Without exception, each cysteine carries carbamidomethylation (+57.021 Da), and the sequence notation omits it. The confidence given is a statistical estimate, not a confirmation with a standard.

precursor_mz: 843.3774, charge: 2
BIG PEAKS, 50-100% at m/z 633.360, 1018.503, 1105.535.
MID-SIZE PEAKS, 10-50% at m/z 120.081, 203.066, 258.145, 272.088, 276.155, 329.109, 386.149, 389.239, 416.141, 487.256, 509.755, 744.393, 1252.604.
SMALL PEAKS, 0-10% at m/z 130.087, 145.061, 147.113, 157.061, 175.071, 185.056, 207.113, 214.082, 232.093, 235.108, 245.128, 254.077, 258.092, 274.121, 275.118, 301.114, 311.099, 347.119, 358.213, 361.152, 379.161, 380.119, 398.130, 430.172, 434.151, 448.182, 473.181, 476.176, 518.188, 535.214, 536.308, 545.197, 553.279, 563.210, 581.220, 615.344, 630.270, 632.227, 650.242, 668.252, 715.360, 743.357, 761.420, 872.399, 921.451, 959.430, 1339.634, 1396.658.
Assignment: DSSGSFSPCQPFLEK
Est. probability: 99%
Elemental formula: C73H108N18O26S; Calculated mass: 1684.7403 Da; Precursor mass error: -0.0 ppm; Cleavages seen: 13 of 14
Peak assignments:
| m/z | ion |
|---|---|
| 120.081 | immonium F |
| 130.087 | y1-NH3 |
| 145.061 | int. SG |
| 147.113 | y1 |
| 175.071 | a2 |
| 185.056 | b2-H2O |
| 203.066 | b2 |
| 207.113 | int. SF-CO |
| 214.082 | int. SSG-H2O |
| 232.093 | int. SSG |
| 235.108 | int. SF |
| 245.128 | int. PF |
| 258.092 | int. PC |
| 258.145 | y2-H2O |
| 272.088 | b3-H2O |
| 276.155 | y2 |
| 329.109 | b4-H2O |
| 347.119 | b4 |
| 358.213 | int. PFL |
| 379.161 | int. SGSF |
| 386.149 | int. PCQ |
| 389.239 | y3 |
| 416.141 | b5-H2O |
| 434.151 | b5 |
| 473.181 | int. SPCQ |
| 487.256 | int. PFLE |
| 509.755 | y8++ |
| 536.308 | y4 |
| 563.210 | b6-H2O |
| 581.220 | b6 |
| 615.344 | y5-H2O |
| 630.270 | int. PCQPF |
| 633.360 | y5 |
| 650.242 | b7-H2O |
| 668.252 | b7 |
| 743.357 | int. PCQPFL |
| 744.393 | y6-NH3 |
| 761.420 | y6 |
| 921.451 | y7 |
| 1018.503 | y8 |
| 1105.535 | y9 |
| 1252.604 | y10 |
| 1339.634 | y11 |
| 1396.658 | y12 |

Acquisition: Sample conditions: run type: standard. Peptide fragmentation: HCD. Source: synthetic peptides.